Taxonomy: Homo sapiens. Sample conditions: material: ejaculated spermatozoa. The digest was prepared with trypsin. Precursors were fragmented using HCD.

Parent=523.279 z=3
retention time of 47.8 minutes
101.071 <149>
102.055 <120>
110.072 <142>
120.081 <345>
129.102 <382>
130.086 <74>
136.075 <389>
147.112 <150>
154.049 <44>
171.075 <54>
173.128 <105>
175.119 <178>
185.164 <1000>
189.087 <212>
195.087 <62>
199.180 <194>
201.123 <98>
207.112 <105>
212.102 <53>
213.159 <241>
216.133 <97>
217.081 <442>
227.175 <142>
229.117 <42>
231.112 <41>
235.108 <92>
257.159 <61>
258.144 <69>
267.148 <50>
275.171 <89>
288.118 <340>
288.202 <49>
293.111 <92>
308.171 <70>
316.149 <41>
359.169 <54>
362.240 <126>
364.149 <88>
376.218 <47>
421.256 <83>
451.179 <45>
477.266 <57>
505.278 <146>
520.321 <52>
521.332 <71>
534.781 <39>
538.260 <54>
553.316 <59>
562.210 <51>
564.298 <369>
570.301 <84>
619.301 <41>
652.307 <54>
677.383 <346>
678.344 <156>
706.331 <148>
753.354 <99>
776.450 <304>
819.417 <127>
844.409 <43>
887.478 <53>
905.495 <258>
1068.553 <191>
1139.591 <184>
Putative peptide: LVSEAYEVLSDSKK (0.99)
Calculated monoisotopic mass: 1566.8141 Da; Matched intensity: 67%; Protein: DnaJ homolog subfamily B member 8 (DNAJB8, Q8NHS0); Protein's organism: Homo sapiens; Stretches of unproven order: L1-V2, S3-E4, S12-K13
Annotated peaks: [(102.055, "imm E"), (129.102, "y1-H2O"), (130.086, "y1-NH3"), (136.075, "imm Y"), (147.112, "y1"), (173.128, "internal LS-CO"), (185.164, "a2"), (189.087, "internal SE-CO"), (201.123, "internal LS"), (207.112, "internal AY-CO"), (213.159, "b2"), (216.133, "internal SK"), (217.081, "internal SE"), (229.117, "internal EV"), (235.108, "internal AY"), (288.118, "internal SEA"), (293.111, "internal YE"), (316.149, "internal VSE"), (362.240, "y3"), (364.149, "internal EAY"), (451.179, "internal SEAY"), (477.266, "y4"), (534.781, "y9^2+"), (564.298, "y5"), (570.301, "y10^2+"), (677.383, "y6"), (776.450, "y7"), (887.478, "y8-H2O"), (905.495, "y8"), (1068.553, "y9"), (1139.591, "y10")]